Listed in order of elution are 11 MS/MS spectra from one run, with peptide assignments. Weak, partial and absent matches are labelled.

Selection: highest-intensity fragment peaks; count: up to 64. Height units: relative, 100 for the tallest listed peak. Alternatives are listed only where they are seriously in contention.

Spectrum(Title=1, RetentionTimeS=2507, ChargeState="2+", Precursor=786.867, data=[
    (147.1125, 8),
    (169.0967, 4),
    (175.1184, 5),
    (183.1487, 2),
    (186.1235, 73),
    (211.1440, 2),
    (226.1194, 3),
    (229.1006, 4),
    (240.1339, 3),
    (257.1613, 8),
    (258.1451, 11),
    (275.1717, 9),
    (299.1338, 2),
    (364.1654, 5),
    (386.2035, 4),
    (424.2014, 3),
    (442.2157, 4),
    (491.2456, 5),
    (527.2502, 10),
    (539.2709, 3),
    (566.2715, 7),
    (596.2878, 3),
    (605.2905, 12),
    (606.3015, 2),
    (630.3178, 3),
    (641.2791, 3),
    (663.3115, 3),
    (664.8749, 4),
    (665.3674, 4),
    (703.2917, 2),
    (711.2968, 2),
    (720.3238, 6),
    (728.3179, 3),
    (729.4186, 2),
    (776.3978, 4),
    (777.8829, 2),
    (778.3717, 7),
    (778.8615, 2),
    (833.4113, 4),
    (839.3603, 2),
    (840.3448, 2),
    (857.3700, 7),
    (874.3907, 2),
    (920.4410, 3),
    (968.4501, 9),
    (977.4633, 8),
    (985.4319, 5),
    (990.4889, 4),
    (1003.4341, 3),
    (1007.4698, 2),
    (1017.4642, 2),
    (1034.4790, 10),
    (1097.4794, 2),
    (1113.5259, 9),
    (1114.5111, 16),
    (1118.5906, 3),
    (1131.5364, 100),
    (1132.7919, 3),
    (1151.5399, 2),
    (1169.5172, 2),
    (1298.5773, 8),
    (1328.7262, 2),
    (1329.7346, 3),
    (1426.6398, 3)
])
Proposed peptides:
1) C(pyrocam)IGKPGGSLDNSEQK 0.70
Observed mass: 1571.719 Da
Interpreted peaks: 147.11 y1, 186.12 GK internal, 229.10 a2, 257.16 y2-18, 258.15 y2-17, 275.17 y2, 386.20 y3-18, 424.20 b4-18, 442.22 b4, 491.25 y4, 527.25 PGGSLD internal, 539.27 b5, 566.27 y11^2, 596.29 b6, 605.29 y5, 630.32 y12^2, 641.28 b13-17^2, 703.29 y6-17, 720.32 y6, 777.88 p-18^2, 778.37 p-17^2, 833.41 y7, 920.44 y8, 968.45 b10, 977.46 y9, 1017.46 y10-17, 1034.48 y10, 1113.53 y11-18, 1114.51 y11-17, 1131.54 y11, 1151.54 b12-18, 1169.52 b12, 1298.58 b13, 1426.64 b14

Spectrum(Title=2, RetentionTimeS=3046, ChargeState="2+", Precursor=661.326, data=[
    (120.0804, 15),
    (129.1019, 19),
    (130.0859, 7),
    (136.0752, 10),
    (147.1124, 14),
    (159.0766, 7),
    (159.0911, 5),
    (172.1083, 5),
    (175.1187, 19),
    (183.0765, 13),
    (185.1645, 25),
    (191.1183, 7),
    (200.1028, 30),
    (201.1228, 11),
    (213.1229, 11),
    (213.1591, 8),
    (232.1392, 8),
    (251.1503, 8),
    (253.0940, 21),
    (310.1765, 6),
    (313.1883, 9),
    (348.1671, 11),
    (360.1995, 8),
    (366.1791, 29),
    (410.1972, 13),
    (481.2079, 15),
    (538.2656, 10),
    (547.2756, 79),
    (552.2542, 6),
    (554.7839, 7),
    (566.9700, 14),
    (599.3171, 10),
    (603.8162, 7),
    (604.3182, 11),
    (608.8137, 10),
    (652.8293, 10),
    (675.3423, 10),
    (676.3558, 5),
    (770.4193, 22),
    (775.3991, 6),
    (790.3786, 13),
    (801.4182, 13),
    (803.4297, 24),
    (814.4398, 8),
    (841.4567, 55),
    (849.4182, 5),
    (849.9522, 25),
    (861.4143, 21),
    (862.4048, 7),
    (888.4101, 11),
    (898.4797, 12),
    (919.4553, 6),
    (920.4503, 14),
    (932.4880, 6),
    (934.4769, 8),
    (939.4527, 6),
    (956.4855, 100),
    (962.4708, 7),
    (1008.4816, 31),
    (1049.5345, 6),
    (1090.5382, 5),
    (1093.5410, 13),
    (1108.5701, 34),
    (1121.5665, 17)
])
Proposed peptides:
1) DLHDANTD(-h2o)LIGR 0.65
2) DLHDANT(-h2o)DLIGR 0.25
Observed mass: 1320.637 Da
Interpreted peaks for the first candidate: 175.12 y1, 201.12 a2, 232.14 y2, 348.17 b3-18, 366.18 b3, 481.21 b4, 538.27 y10-18^2, 547.28 y10^2, 603.82 y11^2, 770.42 y7, 841.46 y8, 939.45 y9-17, 956.49 y9, 1093.54 y10

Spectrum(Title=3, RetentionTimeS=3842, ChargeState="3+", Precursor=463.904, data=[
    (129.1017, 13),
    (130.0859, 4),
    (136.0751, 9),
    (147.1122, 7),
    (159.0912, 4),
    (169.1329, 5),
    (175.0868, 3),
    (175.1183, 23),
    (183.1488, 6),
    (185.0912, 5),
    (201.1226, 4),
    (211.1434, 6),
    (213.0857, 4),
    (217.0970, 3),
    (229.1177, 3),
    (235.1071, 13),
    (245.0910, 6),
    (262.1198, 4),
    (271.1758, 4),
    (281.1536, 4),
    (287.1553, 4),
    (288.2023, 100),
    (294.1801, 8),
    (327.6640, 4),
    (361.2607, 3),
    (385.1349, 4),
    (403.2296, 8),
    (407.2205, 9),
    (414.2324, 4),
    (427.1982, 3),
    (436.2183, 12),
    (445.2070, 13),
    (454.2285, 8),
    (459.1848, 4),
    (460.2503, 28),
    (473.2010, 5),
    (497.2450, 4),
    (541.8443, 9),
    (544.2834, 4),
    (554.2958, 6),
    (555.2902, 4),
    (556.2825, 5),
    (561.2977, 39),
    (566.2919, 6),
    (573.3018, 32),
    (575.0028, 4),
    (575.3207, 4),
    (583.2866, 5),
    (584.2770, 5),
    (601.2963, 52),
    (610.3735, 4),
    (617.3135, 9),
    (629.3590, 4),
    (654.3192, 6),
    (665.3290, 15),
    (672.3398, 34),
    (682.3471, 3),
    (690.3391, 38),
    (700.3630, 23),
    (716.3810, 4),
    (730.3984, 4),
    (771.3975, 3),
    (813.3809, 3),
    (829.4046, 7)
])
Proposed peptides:
1) KLD(-h2o)DFVETGDIR 0.45
2) KLDD(-h2o)FVETGDIR 0.45
Observed mass: 1388.690 Da
Interpreted peaks for the first candidate: 175.12 y1, 201.12 VE-28 internal, 229.12 VE internal, 271.18 y2-17, 281.15 y5^2, 288.20 y2, 403.23 y3, 436.22 b4-18, 454.23 b4, 459.18 D(-h2o)DFV internal, 460.25 y4, 473.20 LD(-h2o)DF internal, 561.30 y5, 573.30 a5, 583.29 b5-18, 601.30 b5, 690.34 y6, 700.36 b6, 771.40 y7-18, 829.40 b7

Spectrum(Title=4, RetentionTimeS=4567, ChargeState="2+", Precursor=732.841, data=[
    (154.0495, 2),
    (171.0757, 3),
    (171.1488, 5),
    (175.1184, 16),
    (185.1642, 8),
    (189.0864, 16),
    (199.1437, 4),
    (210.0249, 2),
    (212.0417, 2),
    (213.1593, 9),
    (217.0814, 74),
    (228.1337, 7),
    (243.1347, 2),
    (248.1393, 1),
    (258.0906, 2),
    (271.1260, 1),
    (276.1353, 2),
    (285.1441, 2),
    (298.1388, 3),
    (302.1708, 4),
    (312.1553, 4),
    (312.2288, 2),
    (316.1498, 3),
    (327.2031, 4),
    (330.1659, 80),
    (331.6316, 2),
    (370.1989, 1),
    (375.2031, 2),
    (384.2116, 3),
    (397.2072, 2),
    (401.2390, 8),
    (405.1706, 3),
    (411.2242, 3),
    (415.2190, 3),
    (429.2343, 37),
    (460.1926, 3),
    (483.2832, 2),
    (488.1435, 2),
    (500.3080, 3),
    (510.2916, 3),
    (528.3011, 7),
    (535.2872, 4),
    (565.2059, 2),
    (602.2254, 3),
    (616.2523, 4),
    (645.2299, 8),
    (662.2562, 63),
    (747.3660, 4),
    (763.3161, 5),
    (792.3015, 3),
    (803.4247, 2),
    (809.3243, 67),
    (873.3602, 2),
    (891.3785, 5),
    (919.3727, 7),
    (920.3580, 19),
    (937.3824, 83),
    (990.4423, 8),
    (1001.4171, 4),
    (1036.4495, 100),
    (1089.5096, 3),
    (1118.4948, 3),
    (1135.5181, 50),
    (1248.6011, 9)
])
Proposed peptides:
1) SEIVVQFPC(cam)S(fo)DR 0.90
Explained intensity: 91%; Observed mass: 1463.667 Da
Interpreted peaks: 171.15 VV-28 internal, 175.12 y1, 185.16 IV-28 internal, 189.09 a2, 199.14 VV internal, 213.16 IV internal, 217.08 b2, 228.13 VQ internal, 243.13 EI internal, 248.14 QF-28 internal, 258.09 PC(cam) internal, 276.14 QF internal, 302.17 a3, 312.16 b3-18, 312.23 IVV internal, 327.20 VVQ internal, 330.17 b3, 375.20 VQF internal, 401.24 a4, 405.17 y3, 411.22 b4-18, 429.23 b4, 460.19 y7-18^2, 488.14 PC(cam)S(fo)D internal, 500.31 a5, 510.29 b5-18, 528.30 b5, 565.21 y4, 645.23 y5-17, 662.26 y5, 792.30 y6-17, 803.42 b7, 809.32 y6, 919.37 y7-18, 920.36 y7-17, 937.38 y7, 1036.45 y8, 1118.49 y9-17, 1135.52 y9, 1248.60 y10

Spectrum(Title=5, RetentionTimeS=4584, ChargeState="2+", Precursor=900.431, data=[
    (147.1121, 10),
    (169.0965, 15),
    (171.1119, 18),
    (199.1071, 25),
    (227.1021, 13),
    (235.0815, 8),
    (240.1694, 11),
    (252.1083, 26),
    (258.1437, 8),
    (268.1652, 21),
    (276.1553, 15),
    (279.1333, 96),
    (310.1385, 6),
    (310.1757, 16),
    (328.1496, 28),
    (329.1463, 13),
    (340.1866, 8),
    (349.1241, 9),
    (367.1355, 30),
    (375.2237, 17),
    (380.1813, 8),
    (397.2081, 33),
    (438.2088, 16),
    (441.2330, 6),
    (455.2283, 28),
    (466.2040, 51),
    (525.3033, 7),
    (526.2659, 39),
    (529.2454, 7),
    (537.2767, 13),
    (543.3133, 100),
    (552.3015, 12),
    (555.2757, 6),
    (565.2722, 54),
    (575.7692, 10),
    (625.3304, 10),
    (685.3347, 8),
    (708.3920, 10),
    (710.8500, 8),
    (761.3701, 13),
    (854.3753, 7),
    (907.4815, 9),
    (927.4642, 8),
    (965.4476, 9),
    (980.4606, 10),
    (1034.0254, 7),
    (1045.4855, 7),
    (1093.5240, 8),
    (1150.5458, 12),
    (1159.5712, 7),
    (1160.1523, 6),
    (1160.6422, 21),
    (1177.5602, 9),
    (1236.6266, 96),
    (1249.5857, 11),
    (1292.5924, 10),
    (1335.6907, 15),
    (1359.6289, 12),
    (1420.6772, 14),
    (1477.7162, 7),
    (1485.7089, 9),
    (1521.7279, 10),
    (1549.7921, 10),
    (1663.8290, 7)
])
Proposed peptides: no reliable match
Observed mass: 1798.847 Da

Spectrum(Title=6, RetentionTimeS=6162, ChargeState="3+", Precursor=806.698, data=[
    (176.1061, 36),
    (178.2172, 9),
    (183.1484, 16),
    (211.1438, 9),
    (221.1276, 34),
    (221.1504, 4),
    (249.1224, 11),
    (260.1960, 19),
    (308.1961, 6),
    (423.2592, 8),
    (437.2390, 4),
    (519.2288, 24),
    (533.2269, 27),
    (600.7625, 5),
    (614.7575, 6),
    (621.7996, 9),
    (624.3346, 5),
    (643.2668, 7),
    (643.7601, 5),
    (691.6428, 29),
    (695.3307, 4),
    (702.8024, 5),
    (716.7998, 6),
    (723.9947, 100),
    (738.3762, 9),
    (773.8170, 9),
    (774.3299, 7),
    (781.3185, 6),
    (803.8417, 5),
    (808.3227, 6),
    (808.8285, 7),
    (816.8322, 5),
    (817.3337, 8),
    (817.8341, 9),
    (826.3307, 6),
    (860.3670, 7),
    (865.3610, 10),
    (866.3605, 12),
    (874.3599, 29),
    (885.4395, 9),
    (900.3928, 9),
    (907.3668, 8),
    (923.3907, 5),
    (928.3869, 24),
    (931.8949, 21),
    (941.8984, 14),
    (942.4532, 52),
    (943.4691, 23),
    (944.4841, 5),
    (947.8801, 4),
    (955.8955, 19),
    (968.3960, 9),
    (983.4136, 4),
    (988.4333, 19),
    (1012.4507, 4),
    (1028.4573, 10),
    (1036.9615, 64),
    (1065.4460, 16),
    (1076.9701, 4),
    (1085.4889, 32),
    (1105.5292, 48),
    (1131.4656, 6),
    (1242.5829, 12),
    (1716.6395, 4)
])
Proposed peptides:
1) FTPPLED(-h2o)SC(cam)FHYGFNSNYLK 0.60
2) FTPPLEDS(-h2o)C(cam)FHYGFNSNYLK 0.15
3) FTPPLE(-h2o)DSC(cam)FHYGFNSNYLK 0.10
Observed mass: 2417.072 Da
Interpreted peaks for the first candidate: 221.13 a2, 249.12 b2, 260.20 y2, 308.20 PPL internal, 423.26 y3, 437.24 PPLE internal, 621.80 y10^2, 624.33 y5, 691.64 y17^3, 695.33 y11^2, 723.99 y18^3, 738.38 y6, 885.44 y7, 931.89 y15^2, 988.43 y16^2, 1028.46 y17-17^2, 1036.96 y17^2, 1076.97 y18-17^2, 1085.49 y18^2, 1105.53 y9, 1242.58 y10

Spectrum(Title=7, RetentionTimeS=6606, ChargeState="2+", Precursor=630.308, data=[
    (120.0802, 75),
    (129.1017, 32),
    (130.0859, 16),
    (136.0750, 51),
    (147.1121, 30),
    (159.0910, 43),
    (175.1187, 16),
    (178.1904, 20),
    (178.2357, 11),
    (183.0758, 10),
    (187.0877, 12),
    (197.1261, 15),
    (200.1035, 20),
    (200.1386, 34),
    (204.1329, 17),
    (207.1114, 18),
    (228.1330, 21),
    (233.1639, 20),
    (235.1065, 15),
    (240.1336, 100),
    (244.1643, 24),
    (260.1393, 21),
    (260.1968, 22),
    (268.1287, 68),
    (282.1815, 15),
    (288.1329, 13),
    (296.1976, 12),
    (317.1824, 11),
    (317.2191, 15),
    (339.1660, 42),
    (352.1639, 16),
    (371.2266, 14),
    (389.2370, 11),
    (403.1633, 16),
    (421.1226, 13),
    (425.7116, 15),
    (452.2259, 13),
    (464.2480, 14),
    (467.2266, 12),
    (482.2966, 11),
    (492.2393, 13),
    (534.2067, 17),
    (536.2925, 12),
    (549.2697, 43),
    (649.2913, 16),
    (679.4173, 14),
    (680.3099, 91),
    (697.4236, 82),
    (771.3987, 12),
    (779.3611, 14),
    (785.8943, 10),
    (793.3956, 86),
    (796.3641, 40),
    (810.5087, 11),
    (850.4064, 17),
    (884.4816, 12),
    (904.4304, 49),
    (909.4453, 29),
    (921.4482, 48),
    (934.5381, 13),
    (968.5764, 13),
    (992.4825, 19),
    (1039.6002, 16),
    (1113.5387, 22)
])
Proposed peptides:
1) D(-h2o)GLAQLMC(cam)ELK 0.85
Explained intensity: 46%; Observed mass: 1258.601 Da
Interpreted peaks: 129.10 y1-18, 130.09 y1-17, 147.11 y1, 200.10 AQ internal, 240.13 a3, 260.20 y2, 268.13 b3, 339.17 b4, 371.23 y3-18, 389.24 y3, 403.16 C(cam)EL internal, 421.12 MC(cam)E internal, 452.23 y7-18^2, 467.23 b5, 534.21 LMC(cam)E internal, 549.27 y4, 680.31 y5, 793.40 y6, 904.43 y7-17, 921.45 y7, 992.48 y8

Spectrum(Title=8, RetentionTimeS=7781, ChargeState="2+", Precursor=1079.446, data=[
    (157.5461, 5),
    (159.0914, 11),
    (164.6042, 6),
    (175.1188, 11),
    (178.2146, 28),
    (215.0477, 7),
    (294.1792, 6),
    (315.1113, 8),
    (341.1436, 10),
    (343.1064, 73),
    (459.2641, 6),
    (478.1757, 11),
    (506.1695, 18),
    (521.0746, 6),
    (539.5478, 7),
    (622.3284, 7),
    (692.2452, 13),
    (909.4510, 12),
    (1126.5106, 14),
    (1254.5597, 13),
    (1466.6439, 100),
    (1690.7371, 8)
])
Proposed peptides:
1) C(pyrocam)AQYWPDQGC(cam)WTYGNIR 0.75
Observed mass: 2156.877 Da
Interpreted peaks: 159.09 immonium W, 175.12 y1, 215.05 b2, 315.11 a3, 341.14 PDQ internal, 343.11 b3, 459.26 y4, 478.18 a4, 506.17 b4, 622.33 y5, 692.25 b5, 909.45 y7, 1126.51 y9, 1254.56 y10, 1466.64 y12

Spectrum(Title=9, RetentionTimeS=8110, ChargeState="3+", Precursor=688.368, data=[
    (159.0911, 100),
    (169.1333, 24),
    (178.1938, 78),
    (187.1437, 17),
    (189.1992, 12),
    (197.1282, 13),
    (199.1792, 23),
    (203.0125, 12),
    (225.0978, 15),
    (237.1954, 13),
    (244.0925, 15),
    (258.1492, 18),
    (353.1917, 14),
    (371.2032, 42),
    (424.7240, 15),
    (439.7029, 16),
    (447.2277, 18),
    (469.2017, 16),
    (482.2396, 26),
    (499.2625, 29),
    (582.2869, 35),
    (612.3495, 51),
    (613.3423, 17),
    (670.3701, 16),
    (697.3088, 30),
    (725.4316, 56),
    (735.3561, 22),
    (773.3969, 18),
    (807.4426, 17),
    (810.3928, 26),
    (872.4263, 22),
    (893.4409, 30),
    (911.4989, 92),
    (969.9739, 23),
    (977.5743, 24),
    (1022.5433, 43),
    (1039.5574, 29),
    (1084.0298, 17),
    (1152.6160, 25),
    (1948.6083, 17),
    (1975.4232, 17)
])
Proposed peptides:
1) EKDNID(-h2o)ITLQWLIQHSK 0.55
2) EKD(-h2o)NIDITLQWLIQHSK 0.20
3) EKDNIDIT(-h2o)LQWLIQHSK 0.10
Observed mass: 2062.082 Da
Interpreted peaks for the first candidate: 159.09 immonium W, 225.10 HS internal, 258.15 b2, 353.19 y3-18, 371.20 y3, 447.23 b8-18^2, 469.20 b4-18, 482.24 y4-17, 499.26 y4, 582.29 b5-18, 612.35 y5, 697.31 b6, 725.43 y6, 810.39 b7, 893.44 b8-18, 911.50 y7, 1022.54 y8-17, 1039.56 y8

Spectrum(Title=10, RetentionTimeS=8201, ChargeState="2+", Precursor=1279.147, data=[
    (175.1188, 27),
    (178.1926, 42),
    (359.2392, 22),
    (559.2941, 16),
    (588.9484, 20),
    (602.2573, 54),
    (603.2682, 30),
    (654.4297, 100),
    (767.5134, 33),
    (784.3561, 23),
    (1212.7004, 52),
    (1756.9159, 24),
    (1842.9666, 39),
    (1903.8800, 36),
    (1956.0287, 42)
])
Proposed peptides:
1) TFSHELSD(-h2o)FGLESTAGEIPVVAIR 0.25
2) TFSHELS(-h2o)DFGLESTAGEIPVVAIR 0.10
Observed mass: 2556.279 Da
Interpreted peaks for the first candidate: 175.12 y1, 359.24 y3, 602.26 b5, 654.43 y6, 767.51 y7, 784.36 b7-18, 1212.70 y12, 1842.97 y18, 1903.88 b18, 1956.03 y19

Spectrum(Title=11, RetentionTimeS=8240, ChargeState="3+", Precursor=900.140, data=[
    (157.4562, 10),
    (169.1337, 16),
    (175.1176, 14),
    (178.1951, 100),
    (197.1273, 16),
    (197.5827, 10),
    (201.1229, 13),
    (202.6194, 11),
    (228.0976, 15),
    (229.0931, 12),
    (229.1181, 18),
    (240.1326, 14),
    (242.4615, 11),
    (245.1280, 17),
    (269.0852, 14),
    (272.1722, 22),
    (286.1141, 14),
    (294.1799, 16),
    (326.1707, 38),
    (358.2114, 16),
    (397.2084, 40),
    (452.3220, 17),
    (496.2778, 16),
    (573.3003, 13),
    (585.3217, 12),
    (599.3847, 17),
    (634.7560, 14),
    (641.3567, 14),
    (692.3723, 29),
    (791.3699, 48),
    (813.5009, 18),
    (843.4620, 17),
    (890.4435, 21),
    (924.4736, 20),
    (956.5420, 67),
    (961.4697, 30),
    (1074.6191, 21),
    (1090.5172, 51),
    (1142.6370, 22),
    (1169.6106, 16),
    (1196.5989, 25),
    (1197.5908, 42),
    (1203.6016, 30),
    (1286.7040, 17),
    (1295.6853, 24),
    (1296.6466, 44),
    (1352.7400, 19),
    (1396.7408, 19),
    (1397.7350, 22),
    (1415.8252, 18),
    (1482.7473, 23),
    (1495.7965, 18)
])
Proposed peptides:
1) KPLLPYTPGSDVAGVIEAVGD(-h2o)NASAFK 0.30
2) KPLLPYTPGSDVAGVIEAVGDNAS(-h2o)AFK 0.05
Observed mass: 2697.398 Da
Interpreted peaks for the first candidate: 294.18 y2, 452.32 b4, 585.32 b11^2, 791.37 y8, 813.50 b7, 890.44 y9, 961.47 y10, 1090.52 y11, 1169.61 b11, 1203.60 y12, 1396.74 b14, 1397.74 b14 isotope, 1495.80 b15

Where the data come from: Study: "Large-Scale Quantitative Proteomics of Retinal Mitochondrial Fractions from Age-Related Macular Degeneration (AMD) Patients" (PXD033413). The sample was sourced from Homo sapiens. Sample conditions: material: retinal pigment epithelium, organelle-enriched fraction; clinical group: early AMD (Minnesota Grading System stage 2). The peptides come from proteins digested with trypsin. Instrument for these spectra: Orbitrap Fusion Lumos.